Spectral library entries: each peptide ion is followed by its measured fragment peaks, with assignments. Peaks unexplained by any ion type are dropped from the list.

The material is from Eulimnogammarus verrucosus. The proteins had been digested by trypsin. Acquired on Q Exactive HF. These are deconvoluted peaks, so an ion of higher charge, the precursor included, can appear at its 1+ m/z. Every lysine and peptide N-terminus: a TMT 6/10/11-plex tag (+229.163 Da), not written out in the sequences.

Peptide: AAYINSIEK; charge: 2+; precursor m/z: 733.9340
(136.075;83) (Y immonium)
(230.169;1000) (cleaved tag)
(273.210;224) (a1)
(301.205;316) (b1)
(344.247;122) (a2)
(372.242;296) (b2)
(376.273;343) (y1)
(505.315;80) (y2)
(507.310;124) (a3)
(535.305;282) (b3)
(648.386;74) (b4)
(705.429;50) (y4)
(762.428;96) (b5)
(819.471;113) (y5)
(821.465;29) (a6)
(849.461;74) (b6)
How sure: almost certain, 99%

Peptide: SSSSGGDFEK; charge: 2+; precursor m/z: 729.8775
(230.170;1000) (cleaved tag)
(289.207;125) (a1)
(317.202;194) (b1)
(376.239;70) (a2)
(376.275;364) (y1)
(404.234;123) (b2)
(463.271;73) (a3)
(491.266;113) (b3)
(505.318;91) (y2)
(550.303;61) (a4)
(578.298;73) (b4)
(635.319;65) (b5)
(652.386;315) (y3)
(692.340;47) (b6)
(720.871;29) (prec-H2O²⁺)
(807.368;462) (b7)
(824.435;32) (y5)
(881.456;74) (y6)
(926.442;30) (a8)
(954.437;54) (b8)
(968.488;72) (y7)
(1083.478;94) (b9)
(1142.553;45) (y9)
How sure: almost certain, 99%